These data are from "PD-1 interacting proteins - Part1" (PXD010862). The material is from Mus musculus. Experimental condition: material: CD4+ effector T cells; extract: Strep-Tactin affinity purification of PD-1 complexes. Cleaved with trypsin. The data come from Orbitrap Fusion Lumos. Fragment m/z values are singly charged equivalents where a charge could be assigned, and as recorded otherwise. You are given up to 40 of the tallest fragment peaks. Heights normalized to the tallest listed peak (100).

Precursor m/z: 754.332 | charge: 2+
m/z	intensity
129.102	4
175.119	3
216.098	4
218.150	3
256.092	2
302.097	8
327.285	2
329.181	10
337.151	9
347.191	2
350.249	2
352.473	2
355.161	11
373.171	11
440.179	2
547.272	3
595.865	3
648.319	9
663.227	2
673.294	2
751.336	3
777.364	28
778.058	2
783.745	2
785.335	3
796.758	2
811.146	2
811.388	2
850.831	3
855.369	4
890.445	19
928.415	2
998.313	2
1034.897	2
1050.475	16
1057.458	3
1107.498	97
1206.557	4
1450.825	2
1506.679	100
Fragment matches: 218.15 = y2, 347.19 = y3, 547.27 = y5, 648.32 = y6, 777.36 = y7, 890.45 = y8, 1050.48 = y9, 1107.50 = y10, 1206.56 = y11, 302.10 = b3, 129.10 = y1-H2O, 329.18 = y3-H2O, 440.18 = b5-H2O
Best candidate: EDGVGC(cam)LETAEEAK [near certain]
Modified residues: carbamidomethylation on C6; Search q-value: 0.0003; Protein: Myosin-9 (Myh9, Q8VDD5); Residues whose order the peaks leave open: E1-G3, A10-E11, A13-K14